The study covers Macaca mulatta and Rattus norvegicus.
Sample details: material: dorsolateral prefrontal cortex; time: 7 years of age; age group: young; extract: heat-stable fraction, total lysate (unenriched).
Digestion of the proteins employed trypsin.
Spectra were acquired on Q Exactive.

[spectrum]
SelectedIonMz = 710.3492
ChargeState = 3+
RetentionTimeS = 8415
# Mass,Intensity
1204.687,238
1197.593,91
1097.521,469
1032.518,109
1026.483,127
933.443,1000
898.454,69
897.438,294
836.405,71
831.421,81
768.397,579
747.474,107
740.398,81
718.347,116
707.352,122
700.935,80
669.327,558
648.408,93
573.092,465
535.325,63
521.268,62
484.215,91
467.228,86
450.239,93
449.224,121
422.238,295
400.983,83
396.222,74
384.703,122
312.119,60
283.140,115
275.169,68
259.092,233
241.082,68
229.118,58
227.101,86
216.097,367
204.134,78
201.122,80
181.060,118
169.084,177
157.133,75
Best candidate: DRASPAAVEEAVPEWASCLK
P(correct): 99%
Other candidates: -
Mods: none
Molecular formula: C92H145N25O31S
Calculated mass: 2128.0259 Da
Precursor error: -0.1 ppm
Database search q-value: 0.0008
Peak annotations: int(VE-CO) = 201.122, int(PE) = 227.101, int(VE) = 229.118, int(EE-H2O) = 241.082, int(EE) = 259.092, b8++ = 384.703, b9++ = 449.224, y4 = 450.239, y8++ = 467.228, int(PEWA) = 484.215, y5 = 521.268, b7 = 669.327, y6 = 707.352, b8 = 768.397, y7 = 836.405, b9 = 897.438, y8 = 933.443, b10 = 1026.483, y9 = 1032.518, b11 = 1097.521